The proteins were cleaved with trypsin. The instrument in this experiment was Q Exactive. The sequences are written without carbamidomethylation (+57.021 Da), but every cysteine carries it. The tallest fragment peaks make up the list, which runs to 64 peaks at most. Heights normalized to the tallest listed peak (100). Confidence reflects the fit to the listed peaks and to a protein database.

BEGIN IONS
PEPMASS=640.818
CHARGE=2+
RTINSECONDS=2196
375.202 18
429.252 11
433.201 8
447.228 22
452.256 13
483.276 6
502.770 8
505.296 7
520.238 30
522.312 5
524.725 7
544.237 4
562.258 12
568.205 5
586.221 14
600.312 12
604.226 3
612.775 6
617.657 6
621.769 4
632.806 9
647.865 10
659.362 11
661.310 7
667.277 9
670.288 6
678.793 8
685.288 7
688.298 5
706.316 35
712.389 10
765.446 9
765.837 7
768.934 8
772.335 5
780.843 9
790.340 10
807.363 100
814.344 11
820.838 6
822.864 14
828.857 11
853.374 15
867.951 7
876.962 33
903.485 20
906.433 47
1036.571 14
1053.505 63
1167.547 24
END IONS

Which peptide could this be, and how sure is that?
INFVTWSNDGK, firm

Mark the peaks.
* 433.201 = y4
* 520.238 = y5 +S
* 706.316 = y6 +W
* 807.363 = y7 +T
* 906.433 = y8 +V
* 1053.505 = y9 +F
* 1167.547 = y10 +N
* 375.202 = b3 +INF
* 688.298 = y6-H2O
* 790.340 = y7-NH3